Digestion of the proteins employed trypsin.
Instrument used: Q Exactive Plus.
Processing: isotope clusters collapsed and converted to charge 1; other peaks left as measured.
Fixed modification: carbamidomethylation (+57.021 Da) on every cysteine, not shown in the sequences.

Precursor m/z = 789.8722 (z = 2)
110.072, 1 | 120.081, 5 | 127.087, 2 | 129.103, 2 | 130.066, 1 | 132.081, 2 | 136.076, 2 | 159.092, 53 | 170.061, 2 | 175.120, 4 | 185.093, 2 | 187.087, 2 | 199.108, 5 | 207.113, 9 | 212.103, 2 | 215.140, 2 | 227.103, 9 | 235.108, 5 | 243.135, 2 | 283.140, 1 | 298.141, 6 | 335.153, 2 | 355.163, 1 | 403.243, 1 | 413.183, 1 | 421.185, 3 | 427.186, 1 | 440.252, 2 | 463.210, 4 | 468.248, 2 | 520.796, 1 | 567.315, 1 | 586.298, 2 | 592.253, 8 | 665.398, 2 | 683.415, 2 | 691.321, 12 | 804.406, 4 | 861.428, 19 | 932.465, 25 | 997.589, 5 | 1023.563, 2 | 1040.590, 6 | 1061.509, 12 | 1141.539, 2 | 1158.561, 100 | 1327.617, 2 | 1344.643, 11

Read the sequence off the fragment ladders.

Precursor record: m/z 789.8722 | charge 2+ | neutral mass 1577.730 Da.

Take water plus a proton (19.018) as the start and read the y series from the C-terminus:
y1 175.120: +156.102 = R
y2 335.153: +160.033 = C(+57.02)
y3 463.210: +128.057 = Q
y4 592.253: +129.043 = E
y5 691.321: +99.068 = V
y6 804.406: +113.085 = L/I
y7 861.428: +57.022 = G
y8 932.465: +71.037 = A
y9 1061.509: +129.044 = E
y10 1158.561: +97.052 = P
y11 1344.643: +186.082 = W
Intact peptide (MH+) less the final y ion: 234.09 = possibly A + Y, or F + S, or H + P (order not shown)

Take a proton (1.007) as the start and read the b series from the N-terminus:
b2 235.108: +234.101 = possibly A + Y, or F + S, or H + P (order not shown)
b3 421.185: +186.077 = W

These steps get as far as [234.101]WPEAGLVEQCR, leaving the gaps open. Leu and Ile weigh the same, so both are written L.

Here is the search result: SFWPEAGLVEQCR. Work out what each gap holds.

234.101 Da is SF, whose residues add up to 234.100.
Whole peptide: calculated 1577.730 Da, measured 1577.730.

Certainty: 99%
Matched peaks: {"y1": 175.120, "y2": 335.153, "y3": 463.210, "y4": 592.253, "y5": 691.321, "y6": 804.406, "y7": 861.428, "y8": 932.465, "y9": 1061.509, "y10": 1158.561, "y11": 1344.643, "b2": 235.108, "b3": 421.185, "y10-NH3": 1141.539, "y11-NH3": 1327.617, "a2": 207.113, "int. PE-CO": 199.108, "int. PE": 227.103, "int. PEA": 298.141, "int. PEAG": 355.163, "int. WPE": 413.183, "int. PEAGL": 468.248, "int. PEAGLV": 567.315, "immonium F": 120.081, "immonium W": 159.092}